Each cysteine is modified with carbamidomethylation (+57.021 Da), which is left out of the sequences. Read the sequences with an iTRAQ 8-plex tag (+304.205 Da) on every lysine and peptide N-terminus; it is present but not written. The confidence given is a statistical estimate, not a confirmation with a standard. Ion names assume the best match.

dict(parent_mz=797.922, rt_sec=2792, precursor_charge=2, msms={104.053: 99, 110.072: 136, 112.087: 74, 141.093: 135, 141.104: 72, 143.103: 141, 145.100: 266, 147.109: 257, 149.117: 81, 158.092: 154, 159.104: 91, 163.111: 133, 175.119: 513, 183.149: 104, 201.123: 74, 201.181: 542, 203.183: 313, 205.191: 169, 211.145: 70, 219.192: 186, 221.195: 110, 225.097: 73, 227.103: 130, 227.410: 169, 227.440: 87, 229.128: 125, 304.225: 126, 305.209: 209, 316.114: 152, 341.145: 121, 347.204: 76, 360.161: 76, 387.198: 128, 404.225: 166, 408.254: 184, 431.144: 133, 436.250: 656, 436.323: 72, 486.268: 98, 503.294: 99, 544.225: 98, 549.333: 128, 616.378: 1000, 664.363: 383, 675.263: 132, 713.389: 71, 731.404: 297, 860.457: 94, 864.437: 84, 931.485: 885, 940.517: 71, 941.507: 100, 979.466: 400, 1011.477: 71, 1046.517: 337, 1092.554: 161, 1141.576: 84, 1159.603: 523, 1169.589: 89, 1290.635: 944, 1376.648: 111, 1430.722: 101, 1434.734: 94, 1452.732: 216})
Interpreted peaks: 616.378 = y6 | 931.485 = y9 | 436.250 = b1 | 1159.603 = y11 | 175.119 = y1 | 979.466 = b6 | 664.363 = b3 | 1046.517 = y10 | 731.404 = y7 | 408.254 = a1 | 404.225 = y4 | 1092.554 = b7 | 158.092 = y1-NH3 | 316.114 = internal-DAE | 431.144 = internal-DAED | 387.198 = y4-NH3 | 549.333 = b2 | 229.128 = y2-NH3 | 104.053 = immonium M | 503.294 = y5 | 486.268 = y5-NH3 | 860.457 = y8 | 864.437 = b5 | 1141.576 = y11-H2O | 347.204 = y3 | 112.087 = immonium R-NH3 | 713.389 = y7-H2O
Ranking:
#1 MLDAEDIVGTAR (confidence 99%)
Modified residues: only the fixed ones
Cleavages seen: 10 of 11

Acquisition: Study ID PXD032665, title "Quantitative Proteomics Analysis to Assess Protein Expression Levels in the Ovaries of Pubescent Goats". The sample was taken from Capra hircus. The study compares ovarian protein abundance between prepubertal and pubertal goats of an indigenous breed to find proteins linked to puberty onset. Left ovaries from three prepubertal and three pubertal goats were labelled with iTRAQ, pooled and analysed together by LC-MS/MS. Cleaved with trypsin. These spectra were measured on Q Exactive HF.